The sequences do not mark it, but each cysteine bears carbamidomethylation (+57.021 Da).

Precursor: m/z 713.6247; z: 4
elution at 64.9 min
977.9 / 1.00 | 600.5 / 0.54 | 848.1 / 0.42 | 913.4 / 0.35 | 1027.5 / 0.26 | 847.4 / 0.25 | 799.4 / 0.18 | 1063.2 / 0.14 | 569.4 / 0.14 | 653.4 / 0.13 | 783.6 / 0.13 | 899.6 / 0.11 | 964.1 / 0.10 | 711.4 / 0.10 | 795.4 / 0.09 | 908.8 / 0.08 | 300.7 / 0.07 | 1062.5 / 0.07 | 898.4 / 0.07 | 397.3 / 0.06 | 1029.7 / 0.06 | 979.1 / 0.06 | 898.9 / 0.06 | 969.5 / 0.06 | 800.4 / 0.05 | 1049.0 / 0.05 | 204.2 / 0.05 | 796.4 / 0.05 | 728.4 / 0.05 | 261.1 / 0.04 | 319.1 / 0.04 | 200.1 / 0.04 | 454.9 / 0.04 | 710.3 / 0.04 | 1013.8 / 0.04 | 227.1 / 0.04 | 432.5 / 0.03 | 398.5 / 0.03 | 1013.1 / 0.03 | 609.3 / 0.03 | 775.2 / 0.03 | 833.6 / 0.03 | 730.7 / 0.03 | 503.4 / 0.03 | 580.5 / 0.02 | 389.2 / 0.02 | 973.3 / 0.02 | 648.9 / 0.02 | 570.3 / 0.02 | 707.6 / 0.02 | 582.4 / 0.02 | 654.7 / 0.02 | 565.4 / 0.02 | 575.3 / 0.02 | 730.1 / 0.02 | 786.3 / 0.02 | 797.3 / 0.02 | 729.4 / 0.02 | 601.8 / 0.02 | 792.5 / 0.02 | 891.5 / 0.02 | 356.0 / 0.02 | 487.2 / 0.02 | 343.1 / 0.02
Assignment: RVSPEPELQLRPYQMEVAQPALDGK
Estimated confidence: 99%
Runners-up: nothing close
Mods: none | Molecular formula: C125H203N35O39S | Calculated monoisotopic mass: 2850.4698 Da | Bonds covered: 14 of 24 | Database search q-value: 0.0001 | Taxon: Mus musculus | Neutral mass: 2850.470 Da | Order not fixed by the main ion series: R1-E5, P6-E7, L8-R11, P12-Y13, G24-K25
Fragment matches:
204.2,y2
319.1,y3
432.5,y4
503.4,y5
569.4,b5
570.3,b5+i
582.4,y6-H2O
600.5,y6
653.4,b11^2
711.4,y7-NH3
728.4,y7
729.4,y7+i
783.6,b13^2
795.4,b7
796.4,b7+i
799.4,y8
800.4,y8+i
847.4,b14^2
898.4,y9
899.6,y16-H2O^2 or y24^3
913.4,b15^2
977.9,b16^2
1027.5,y10
1062.5,b18^2

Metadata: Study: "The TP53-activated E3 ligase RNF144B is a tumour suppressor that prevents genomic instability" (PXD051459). The sample derives from Mus musculus. Sample conditions: material: oncogene-expressing (E1A, HRas G12V) mouse embryonic fibroblasts; genotype: control shRNA (Renilla); medium: DMEM with 10% FBS. Cleavage enzyme: trypsin. MS2 spectra: HCD, acquired on Orbitrap Eclipse. Expect fragment mass errors of up to 0.5 m/z.